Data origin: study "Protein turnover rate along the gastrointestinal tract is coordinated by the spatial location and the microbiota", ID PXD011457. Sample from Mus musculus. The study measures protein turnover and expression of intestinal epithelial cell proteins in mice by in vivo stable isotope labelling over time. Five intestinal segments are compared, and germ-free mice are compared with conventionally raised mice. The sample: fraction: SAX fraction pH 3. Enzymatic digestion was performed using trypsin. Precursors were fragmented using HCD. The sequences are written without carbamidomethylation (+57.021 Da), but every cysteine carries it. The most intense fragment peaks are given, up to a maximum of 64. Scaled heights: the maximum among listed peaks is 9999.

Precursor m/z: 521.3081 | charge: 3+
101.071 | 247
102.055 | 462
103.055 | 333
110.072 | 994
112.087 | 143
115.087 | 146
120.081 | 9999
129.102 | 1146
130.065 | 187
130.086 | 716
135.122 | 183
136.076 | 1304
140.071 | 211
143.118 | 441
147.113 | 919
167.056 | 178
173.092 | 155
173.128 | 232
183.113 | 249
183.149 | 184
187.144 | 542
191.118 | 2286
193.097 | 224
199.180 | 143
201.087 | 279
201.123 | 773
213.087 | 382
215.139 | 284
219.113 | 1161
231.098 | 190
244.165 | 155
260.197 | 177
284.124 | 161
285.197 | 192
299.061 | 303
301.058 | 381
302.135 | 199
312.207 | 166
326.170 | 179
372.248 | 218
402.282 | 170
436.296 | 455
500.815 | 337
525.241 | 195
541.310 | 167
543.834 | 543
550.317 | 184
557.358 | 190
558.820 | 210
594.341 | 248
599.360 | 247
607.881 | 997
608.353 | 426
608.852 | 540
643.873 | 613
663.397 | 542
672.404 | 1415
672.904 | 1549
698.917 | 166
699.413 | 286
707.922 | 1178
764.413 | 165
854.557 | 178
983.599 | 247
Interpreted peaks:
  102.055 Imm-E
  112.087 Imm-R-NH3
  120.081 Imm-F
  129.102 y1-H2O
  130.086 y1-NH3
  147.113 y1
  173.092 int AE-CO
  173.128 int TV-CO
  183.113 int TV-H2O
  187.144 int TI-CO
  191.118 a2
  201.087 int AE
  201.123 int TV
  213.087 int ET-H2O
  215.139 int TI
  219.113 b2
  231.098 int ET
  284.124 int AET-H2O
  302.135 int AET
  402.282 y3
  436.296 y7++
  500.815 y8++
  557.358 y9++
  607.881 y10++
  663.397 y11-H2O++
  672.404 y11++
  672.904 y11++ 13C
  698.917 y12-H2O++
  699.413 y12-NH3++
  707.922 y12++
  854.557 y7-NH3
  983.599 y8-NH3
Peptide: FAETIETVLRRVK (very high)
Modified residues: none
Bonds covered: 8 of 12
Source protein: Autophagy-related protein 2 homolog B (Atg2b, Q80XK6)
Protein positions: 153-165
Observed mass: 1560.902 Da